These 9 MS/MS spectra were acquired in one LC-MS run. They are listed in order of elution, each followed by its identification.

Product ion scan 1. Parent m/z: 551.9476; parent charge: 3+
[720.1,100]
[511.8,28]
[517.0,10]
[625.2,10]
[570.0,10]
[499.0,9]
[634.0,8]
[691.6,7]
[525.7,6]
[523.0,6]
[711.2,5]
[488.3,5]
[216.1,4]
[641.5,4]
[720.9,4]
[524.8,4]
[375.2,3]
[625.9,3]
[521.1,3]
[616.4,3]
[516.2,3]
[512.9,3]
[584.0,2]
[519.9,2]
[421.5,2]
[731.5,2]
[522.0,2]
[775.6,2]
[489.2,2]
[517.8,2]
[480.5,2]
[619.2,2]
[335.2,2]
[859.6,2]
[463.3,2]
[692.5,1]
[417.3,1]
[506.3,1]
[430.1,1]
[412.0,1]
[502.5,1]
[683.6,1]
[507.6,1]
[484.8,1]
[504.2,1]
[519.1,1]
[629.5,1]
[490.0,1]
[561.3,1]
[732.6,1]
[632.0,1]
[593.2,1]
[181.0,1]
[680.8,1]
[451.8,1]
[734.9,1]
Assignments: 375.2 y3 +LSR; 488.3 y4 +I; 616.4 y5 +K; 499.0 y8++ +HQD; 570.0 y10++ +AA; 634.0 y11++ +Q; 691.6 y12++ +D; 720.1 y13++ +G; 216.1 b2 +SQ; 516.2 b5 +GDQ; 519.9 b10++; 517.0 y14-H2O+++; 625.2 y11-H2O++ or y11-NH3++; 489.2 y4 13C
Candidate: SQGDQAAHQDKILSR
Conf.: 99%
Bonds covered: 8 of 14
Species: Mus musculus

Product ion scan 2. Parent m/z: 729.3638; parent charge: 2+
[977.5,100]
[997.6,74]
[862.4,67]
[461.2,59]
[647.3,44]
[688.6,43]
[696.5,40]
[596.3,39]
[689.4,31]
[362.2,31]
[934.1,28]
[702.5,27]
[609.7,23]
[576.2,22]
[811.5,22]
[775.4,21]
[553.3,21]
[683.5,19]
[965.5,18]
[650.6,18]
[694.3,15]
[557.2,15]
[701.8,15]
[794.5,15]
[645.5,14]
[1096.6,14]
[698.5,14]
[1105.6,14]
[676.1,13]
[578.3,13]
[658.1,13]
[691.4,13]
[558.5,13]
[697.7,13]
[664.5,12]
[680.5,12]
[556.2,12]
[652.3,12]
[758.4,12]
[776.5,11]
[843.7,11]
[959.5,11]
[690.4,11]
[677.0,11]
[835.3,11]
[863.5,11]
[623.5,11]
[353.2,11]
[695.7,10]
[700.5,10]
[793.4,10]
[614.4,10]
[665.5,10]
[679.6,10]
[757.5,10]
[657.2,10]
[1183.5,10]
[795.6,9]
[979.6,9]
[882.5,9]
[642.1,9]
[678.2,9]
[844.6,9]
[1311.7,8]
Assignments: 362.2 y3 +SQK; 461.2 y4 +V; 576.2 y5 +D; 647.3 y6 +A; 775.4 y7 +Q; 862.4 y8 +S; 977.5 y9 +D; 1105.6 y10 +K; 553.3 y10++; 353.2 b3 +[-17.0265]-QQL; 596.3 b5 +KD; 683.5 b6 +S; 811.5 b7 +Q; 882.5 b8 +A; 997.6 b9 +D; 1096.6 b10 +V; 1183.5 b11 +S; 1311.7 b12 +Q; 758.4 y7-NH3; 959.5 y9-H2O; 578.3 b5-H2O; 793.4 b7-H2O; 794.5 b7-NH3; 979.6 b9-H2O; 776.5 y7 13C; 795.6 b7-NH3 13C; 863.5 y8 13C
Candidate: [-17.0265]-QQLKDSQADVSQK
Conf.: 99%
Bonds covered: 10 of 12

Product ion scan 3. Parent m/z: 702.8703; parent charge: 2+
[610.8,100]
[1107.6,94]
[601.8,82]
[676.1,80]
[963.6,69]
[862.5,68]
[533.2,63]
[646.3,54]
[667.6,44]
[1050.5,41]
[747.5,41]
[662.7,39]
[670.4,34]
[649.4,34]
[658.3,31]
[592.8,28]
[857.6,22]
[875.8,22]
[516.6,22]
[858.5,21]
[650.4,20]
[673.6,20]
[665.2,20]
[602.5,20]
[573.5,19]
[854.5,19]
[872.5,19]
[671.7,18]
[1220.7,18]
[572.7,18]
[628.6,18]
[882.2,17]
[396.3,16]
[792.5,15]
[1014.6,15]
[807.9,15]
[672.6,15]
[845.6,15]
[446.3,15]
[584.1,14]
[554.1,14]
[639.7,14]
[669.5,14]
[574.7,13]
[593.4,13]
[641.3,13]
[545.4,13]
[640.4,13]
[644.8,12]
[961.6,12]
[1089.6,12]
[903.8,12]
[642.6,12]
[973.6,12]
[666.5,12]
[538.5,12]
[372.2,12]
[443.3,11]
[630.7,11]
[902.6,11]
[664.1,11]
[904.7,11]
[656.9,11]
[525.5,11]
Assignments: 446.3 y4; 533.2 y5 +S; 747.5 y7 +TL; 862.5 y8 +D; 963.6 y9 +T; 1050.5 y10 +S; 1107.6 y11 +G; 1220.7 y12 +L; 610.8 y12++; 658.3 b7; 872.5 b9 +TL; 854.5 b9-H2O; 646.3 y6 or y13++
Candidate: LALGSTDTLSNGQK
Conf.: 99%
Bonds covered: 8 of 13

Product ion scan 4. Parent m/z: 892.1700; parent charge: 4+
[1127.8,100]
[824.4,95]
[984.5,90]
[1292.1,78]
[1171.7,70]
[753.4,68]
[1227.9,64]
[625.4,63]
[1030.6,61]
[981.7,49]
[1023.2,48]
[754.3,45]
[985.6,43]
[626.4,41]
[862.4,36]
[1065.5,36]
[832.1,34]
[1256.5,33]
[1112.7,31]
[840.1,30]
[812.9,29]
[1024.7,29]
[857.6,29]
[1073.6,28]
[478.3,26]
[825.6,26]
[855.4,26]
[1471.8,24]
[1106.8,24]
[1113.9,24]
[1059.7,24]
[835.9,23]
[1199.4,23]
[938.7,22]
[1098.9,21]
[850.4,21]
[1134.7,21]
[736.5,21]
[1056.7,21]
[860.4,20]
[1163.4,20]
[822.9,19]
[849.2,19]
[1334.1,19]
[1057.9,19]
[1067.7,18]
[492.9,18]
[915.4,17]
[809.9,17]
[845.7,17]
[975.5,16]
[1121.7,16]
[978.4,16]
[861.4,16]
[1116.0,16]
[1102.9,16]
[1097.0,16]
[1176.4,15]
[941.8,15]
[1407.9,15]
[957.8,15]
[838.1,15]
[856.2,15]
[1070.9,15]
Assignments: 478.3 y4; 625.4 y5 +F; 753.4 y6 +Q; 824.4 y7 +A; 984.5 y8 +C[+57.0215]; 492.9 y8++; 1112.7 y10 +GA; 1065.5 y29+++; 941.8 b18++; 1227.9 b23++; 1256.5 b24++ +G; 838.1 b24+++; 1292.1 b25++ +A; 1030.6 b29+++; 825.6 y7 13C; 985.6 y8 13C
Candidate: SVSVQTNLASPEPHLHPSQSEDLGAC[+57.0215]AQFESSR
Conf.: 90%
Bonds covered: 9 of 32
Species: Mus musculus

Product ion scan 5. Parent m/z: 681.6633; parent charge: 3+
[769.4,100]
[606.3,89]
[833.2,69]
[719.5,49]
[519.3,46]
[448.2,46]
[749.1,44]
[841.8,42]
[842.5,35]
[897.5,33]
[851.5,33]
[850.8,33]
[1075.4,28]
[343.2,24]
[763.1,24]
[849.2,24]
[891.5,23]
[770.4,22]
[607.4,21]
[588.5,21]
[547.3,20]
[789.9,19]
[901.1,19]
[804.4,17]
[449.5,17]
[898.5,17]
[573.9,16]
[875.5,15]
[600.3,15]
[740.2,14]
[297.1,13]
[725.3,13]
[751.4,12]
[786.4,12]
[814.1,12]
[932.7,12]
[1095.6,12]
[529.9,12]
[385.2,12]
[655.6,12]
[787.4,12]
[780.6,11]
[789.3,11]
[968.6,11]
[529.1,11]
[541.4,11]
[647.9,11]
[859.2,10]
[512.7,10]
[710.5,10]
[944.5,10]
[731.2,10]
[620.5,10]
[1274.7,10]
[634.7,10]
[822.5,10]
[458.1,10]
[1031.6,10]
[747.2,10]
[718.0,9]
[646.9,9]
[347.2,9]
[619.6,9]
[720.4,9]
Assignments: 347.2 y3 +TAR; 448.2 y4 +T; 519.3 y5 +A; 606.3 y6 +S; 769.4 y7 +Y; 385.2 y7++; 897.5 y8 +Q; 968.6 y9 +A; 541.4 y10++ +L; 620.5 y12++ +AS; 749.1 y14++ +QE; 822.5 y15++ +F; 850.8 y16++ +G; 343.2 b4; 547.3 b6 +GF; 804.4 b8 +QE; 875.5 b9 +A; 1075.4 b11 +SL; 573.9 b12++ +A; 1274.7 b13 +Q; 719.5 b14++ +Y; 763.1 b15++ +S; 849.2 b17++ +AT; 751.4 y7-H2O; 786.4 b8-H2O; 710.5 b14-H2O++; 607.4 y6 13C; 770.4 y7 13C; 898.5 y8 13C
Candidate: GDAVGFQEASLAQYSATTAR
Conf.: 99%
Bonds covered: 13 of 19

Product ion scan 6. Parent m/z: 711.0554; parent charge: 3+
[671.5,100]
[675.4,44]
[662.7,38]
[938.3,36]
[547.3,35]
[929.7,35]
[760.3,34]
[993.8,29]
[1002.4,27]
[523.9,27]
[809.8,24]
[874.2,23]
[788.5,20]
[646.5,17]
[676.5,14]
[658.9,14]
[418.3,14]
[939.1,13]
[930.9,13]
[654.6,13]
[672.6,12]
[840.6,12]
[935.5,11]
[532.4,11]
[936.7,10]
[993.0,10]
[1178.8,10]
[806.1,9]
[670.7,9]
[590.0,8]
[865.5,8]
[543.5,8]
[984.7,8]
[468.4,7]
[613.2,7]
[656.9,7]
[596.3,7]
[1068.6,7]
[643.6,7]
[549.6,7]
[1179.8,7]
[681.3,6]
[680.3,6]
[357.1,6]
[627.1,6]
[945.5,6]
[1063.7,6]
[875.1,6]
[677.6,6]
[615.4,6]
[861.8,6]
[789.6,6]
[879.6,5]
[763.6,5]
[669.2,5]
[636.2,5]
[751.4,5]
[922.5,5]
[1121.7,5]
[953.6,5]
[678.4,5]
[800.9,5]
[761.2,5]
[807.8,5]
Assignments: 418.3 y4; 547.3 y5 +E; 675.4 y6 +K; 788.5 y7 +L; 935.5 y8 +F; 1063.7 y9 +Q; 532.4 y9++; 646.5 y11++ +ID; 760.3 y13++ +VQ; 809.8 y14++ +V; 874.2 y15++ +E; 938.3 y16++ +Q; 1002.4 y17++ +Q; 613.2 b5; 840.6 b7 +VQ; 953.6 b8 +I; 1068.6 b9 +D; 596.3 b5-NH3; 590.0 y10++ or b10-H2O++; 676.5 y6 13C; 789.6 y7 13C
Candidate: KQQEVVQIDQFLKETAAR
Conf.: 99%
Bonds covered: 13 of 17

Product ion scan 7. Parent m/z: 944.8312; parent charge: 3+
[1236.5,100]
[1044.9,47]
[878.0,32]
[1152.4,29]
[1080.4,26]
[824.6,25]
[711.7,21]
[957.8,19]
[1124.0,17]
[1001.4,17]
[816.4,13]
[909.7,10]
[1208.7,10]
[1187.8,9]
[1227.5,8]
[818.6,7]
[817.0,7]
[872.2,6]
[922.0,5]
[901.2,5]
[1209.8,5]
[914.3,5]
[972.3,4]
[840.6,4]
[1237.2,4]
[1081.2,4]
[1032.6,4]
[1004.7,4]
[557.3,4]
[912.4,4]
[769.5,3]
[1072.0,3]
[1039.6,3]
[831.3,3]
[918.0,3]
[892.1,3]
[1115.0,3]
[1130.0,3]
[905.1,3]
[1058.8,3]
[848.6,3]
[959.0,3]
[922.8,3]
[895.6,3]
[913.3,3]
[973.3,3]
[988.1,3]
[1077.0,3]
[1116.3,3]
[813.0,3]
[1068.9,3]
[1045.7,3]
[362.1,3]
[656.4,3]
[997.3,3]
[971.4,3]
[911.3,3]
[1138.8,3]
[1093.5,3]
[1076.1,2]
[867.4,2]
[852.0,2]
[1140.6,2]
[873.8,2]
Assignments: 557.3 y5; 656.4 y6 +V; 769.5 y7 +L; 840.6 y8 +A; 1208.7 y12; 711.7 y14++ +GR; 816.4 y16++ +PL; 873.8 y17++ +N; 922.0 y18++ +P; 957.8 y19++ +A; 1001.4 y20++ +S; 1044.9 y21++ +S; 1080.4 y22++ +A; 1124.0 y23++ +S; 1152.4 y24++ +G; 1187.8 y25++ +A; 1236.5 y26++ +P; 824.6 y26+++; 878.0 y27+++ +C[+57.0215]; 362.1 b3 +NSC[+57.0215]; 813.0 b17++; 905.1 b19++ +PS; 1032.6 b22++ +ALA; 1138.8 b24++ +LV; 1209.8 y12 13C
Candidate: NSC[+57.0215]PAGSASSAPNPLGRPSALALVPLTAR
Conf.: 99%
Bonds covered: 19 of 28

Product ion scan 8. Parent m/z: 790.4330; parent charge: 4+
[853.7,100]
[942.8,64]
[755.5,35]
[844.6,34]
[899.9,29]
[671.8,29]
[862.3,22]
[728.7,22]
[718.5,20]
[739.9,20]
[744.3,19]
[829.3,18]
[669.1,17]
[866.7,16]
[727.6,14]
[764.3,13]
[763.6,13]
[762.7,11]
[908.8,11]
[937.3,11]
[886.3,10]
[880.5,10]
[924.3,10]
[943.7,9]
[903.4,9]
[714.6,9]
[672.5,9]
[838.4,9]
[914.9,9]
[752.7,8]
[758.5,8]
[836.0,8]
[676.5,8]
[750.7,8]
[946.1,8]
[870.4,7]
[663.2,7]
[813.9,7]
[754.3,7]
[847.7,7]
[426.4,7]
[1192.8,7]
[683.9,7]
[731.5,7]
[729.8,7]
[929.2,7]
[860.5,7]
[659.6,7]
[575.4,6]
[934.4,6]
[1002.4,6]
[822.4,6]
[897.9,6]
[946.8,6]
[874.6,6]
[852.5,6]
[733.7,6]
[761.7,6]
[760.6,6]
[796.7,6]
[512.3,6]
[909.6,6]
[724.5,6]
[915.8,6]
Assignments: 575.4 y5; 676.5 y6 +T; 874.6 y8 +VV; 728.7 y14++; 853.7 y16++ +YS; 903.4 y17++ +V; 739.9 y21+++; 829.3 b7; 942.8 b8 +L; 727.6 b13++; 852.5 b15++ +YS; 1192.8 b22++; 862.3 b24+++ +VT; 844.6 y16-H2O++; 943.7 b8 13C
Candidate: DLDKPFLLPVESVYSIPGRGTVVTGTLER
Conf.: 90%
Bonds covered: 9 of 28
Species: Mus musculus

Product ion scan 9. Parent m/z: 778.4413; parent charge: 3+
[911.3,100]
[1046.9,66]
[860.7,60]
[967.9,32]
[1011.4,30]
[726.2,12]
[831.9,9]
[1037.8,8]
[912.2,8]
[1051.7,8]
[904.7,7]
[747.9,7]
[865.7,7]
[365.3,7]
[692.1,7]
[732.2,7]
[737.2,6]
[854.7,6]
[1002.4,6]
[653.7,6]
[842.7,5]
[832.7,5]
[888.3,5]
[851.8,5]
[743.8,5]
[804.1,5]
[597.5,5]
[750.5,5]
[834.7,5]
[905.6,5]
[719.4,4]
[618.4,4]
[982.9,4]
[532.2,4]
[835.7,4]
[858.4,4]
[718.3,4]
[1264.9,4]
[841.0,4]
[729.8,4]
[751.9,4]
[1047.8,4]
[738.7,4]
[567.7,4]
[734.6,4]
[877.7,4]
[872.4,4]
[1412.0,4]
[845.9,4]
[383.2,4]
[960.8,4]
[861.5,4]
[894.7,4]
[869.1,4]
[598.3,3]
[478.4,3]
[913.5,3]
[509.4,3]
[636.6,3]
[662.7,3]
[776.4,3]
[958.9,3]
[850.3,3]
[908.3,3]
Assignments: 509.4 y5; 719.4 y7 +PI; 776.4 y8 +G; 904.7 y9 +K; 1051.7 y10 +F; 618.4 y12++ +AL; 726.2 y14++ +QS; 831.9 y16++ +LV; 860.7 y17++ +G; 911.3 y18++ +T; 967.9 y19++ +L; 1011.4 y20++ +S; 1046.9 y21++ +A; 1037.8 y21-H2O++; 597.5 b6-NH3; 865.7 b9-H2O; 905.6 y9 13C
Candidate: QIASLTGLVQSALFKGPITSSSK
Conf.: 99%
Bonds covered: 13 of 22

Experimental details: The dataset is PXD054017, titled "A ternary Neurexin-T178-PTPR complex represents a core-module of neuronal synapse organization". The study's record names Mus musculus and Rattus norvegicus. Recorded for this sample: material: brain membrane fraction; treatment: affinity purification with anti-RTN4R; method: Orbitrap Elite, CID top10. The proteins underwent trypsin digestion. Fragment masses are of low resolution, good to about 0.5 m/z.